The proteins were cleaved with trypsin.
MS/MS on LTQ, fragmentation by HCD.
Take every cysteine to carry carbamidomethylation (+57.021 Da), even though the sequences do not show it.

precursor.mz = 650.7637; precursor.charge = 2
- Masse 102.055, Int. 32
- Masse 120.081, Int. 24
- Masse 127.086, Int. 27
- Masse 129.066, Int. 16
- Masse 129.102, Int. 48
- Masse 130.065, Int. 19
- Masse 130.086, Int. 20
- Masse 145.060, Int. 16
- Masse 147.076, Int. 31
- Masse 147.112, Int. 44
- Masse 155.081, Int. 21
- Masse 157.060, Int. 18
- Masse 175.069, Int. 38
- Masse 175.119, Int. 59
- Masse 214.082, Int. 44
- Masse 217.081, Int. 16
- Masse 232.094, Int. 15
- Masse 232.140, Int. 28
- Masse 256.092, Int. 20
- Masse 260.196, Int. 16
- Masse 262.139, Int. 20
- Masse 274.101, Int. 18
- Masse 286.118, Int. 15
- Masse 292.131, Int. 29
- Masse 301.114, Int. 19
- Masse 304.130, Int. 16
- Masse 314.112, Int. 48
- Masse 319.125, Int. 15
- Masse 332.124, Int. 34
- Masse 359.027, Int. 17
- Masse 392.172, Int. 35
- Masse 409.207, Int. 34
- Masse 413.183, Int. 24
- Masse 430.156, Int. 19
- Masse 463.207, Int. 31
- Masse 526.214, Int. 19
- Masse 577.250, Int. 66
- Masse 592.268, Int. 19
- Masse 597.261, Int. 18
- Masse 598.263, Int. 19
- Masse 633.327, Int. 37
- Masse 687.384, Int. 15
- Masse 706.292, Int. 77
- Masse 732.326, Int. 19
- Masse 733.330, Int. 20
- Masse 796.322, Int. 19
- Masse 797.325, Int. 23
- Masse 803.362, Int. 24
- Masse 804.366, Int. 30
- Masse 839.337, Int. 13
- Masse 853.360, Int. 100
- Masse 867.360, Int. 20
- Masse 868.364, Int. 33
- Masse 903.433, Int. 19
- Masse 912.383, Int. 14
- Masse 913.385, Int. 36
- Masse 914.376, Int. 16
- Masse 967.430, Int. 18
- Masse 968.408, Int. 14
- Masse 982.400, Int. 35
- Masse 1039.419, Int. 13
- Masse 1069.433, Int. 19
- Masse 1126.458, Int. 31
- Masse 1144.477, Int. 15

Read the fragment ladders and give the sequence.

The neutral mass of the precursor (m/z 650.7637, 2+) is 1299.513 Da.

y ladder, read from the C-terminal end, beginning with water plus a proton (19.018):
y1 175.119: +156.101 = R
y2 232.140: +57.021 = G
y3 392.172: +160.032 = C(+57.02)
y4 463.207: +71.035 = A
y5 577.250: +114.043 = N
y6 706.292: +129.042 = E
y7 853.360: +147.068 = F
y8 982.400: +129.040 = E
y9 1069.433: +87.033 = S
y10 1126.458: +57.025 = G
Last y ion to whole peptide (MH+): 174.06 = maybe S + S

Here is the b series, read from the N-terminus and starting from a proton (1.007):
b2 175.069: +174.062 = maybe S + S
b3 232.094: +57.025 = G
b4 319.125: +87.031 = S

These singly charged ions give only part of the sequence: (174.062 Da)GSEFENACGR.

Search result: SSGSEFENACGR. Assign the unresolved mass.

Gap 174.062 -> SS (174.064)
Whole peptide: calculated 1299.515 Da, measured 1299.513.

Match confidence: very high, 99%
Annotation:
102.055	immonium E
120.081	immonium F
145.060	internal-SG
147.076	a2
157.060	b2-H2O
175.069	b2
175.119	y1
214.082	b3-H2O
217.081	internal-SE
232.094	b3
232.140	y2
256.092	internal-GSE-H2O
274.101	internal-GSE
301.114	b4-H2O
319.125	b4
392.172	y3
430.156	b5-H2O
463.207	y4
526.214	y9-H2O^2
577.250	y5
706.292	y6
853.360	y7
982.400	y8
1069.433	y9
1126.458	y10